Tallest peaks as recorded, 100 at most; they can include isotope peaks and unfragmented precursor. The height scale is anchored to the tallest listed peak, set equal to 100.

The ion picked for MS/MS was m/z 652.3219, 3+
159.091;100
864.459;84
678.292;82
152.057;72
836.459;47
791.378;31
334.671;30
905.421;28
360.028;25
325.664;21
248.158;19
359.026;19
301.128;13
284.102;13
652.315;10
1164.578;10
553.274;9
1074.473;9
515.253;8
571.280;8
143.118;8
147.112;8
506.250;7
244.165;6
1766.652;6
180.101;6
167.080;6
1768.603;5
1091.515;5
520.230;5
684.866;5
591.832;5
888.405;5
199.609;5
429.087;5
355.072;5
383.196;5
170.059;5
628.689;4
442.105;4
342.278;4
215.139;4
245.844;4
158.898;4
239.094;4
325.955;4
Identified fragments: y1 +K = 147.11 | y2 +T = 248.16 | y4 +EE = 506.25 | y6 +GD = 678.29 | y7 +I = 791.38 | y8 +N = 905.42 | y9 +W = 1091.52 | b5 = 571.28 | b6^2 +P = 334.67 | b7^2 +P = 383.20 | b8 +V = 864.46 | b10 +WN = 1164.58 | y3-H2O^2 = 180.10 | y8-NH3 = 888.41 | y9-NH3 = 1074.47 | b5-H2O = 553.27 | b6-H2O^2 = 325.66 | a2 = 215.14 | a8 = 836.46 | internal-WN = 301.13 | W immonium = 159.09
Match: EIRDGPPVWNIGDEETK
P(correct): 99%
Chemical formula: C85H131N23O30; Calculated mass: 1953.9432 Da; Mass error: +0.3 ppm; Explained intensity: 69%; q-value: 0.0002; From protein: Fatty acid synthase (fasn-1, P91871); Position in protein: 1563-1579; Taxon: Caenorhabditis elegans; Observed mass: 1953.944 Da; Stretches of unproven order: E1-G5, G12-D13

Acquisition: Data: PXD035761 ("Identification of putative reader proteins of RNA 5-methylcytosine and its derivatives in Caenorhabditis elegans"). Sampled organism(s): Caenorhabditis elegans. Conditions of this sample: material: whole worm lysate, RNA bait pulldown; time: gravid adult; medium: NGM plates with E. coli HB101. Digestion of the proteins employed trypsin. Instrument for these spectra: Q Exactive. Where isotope peaks gave a fragment's charge, it was converted to its singly charged m/z.